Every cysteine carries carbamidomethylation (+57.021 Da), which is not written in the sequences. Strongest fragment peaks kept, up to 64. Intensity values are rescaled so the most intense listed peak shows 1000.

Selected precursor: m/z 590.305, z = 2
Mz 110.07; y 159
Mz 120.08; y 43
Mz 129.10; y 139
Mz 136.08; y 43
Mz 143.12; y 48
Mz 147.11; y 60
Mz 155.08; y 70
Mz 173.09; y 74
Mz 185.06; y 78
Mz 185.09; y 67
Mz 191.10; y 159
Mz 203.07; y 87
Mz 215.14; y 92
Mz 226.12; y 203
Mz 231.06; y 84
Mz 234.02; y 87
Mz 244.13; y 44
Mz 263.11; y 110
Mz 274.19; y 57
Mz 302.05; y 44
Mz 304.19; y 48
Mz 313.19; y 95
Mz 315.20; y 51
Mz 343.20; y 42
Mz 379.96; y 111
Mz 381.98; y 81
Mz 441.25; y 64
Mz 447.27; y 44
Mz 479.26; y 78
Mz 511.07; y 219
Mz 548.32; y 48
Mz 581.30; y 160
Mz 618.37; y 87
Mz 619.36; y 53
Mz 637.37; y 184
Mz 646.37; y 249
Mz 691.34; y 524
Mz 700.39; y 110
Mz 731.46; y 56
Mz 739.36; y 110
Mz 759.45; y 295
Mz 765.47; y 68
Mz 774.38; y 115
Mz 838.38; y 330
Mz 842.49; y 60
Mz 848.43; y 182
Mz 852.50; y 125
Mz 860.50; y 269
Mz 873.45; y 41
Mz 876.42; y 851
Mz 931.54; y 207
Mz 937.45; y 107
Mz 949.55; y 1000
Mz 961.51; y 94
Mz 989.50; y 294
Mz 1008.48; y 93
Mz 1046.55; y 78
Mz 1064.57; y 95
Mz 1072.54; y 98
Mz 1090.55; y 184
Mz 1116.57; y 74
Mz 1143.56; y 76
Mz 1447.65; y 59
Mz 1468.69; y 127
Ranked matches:
1. DDPSKPVHLTA - secure
PTMs: none; Elemental formula: C51H82N14O18; Calculated monoisotopic mass: 1178.5932 Da; Intensity explained: 55%; Bonds covered: 9 of 10; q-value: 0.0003; Source protein: Large ribosomal subunit protein uL3 (RPL3, P39023); Measured neutral mass: 1178.595 Da; Peptide ends: one end was not made by the enzyme
Identified fragments:
ion	m/z
imm. H	110.07
y2-H2O	173.09
int(PS)	185.09
y2	191.10
a2	203.07
int(LT)	215.14
b2	231.06
y3	304.19
int(PSK)	313.19
y4	441.25
int(PVHL)	447.27
int(PVHLT)	548.32
parent-H2O^2	581.30
y6-H2O	619.36
y6	637.37
int(PSKPVH)	646.37
b7	739.36
y7	765.47
a8	848.43
y8	852.50
b8	876.42
y9-H2O	931.54
y9	949.55
a9	961.51
b9	989.50
y10	1064.57
b10-H2O	1072.54
b10	1090.55

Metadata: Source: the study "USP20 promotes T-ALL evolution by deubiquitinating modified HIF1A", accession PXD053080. In terms of species, the sample is from Homo sapiens. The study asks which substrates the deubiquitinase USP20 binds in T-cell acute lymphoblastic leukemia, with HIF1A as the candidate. Protein cleavage by trypsin. Which instrument? Orbitrap Exploris 480. Multiply charged fragments may be listed at their singly charged m/z, since the data were charge-deconvoluted.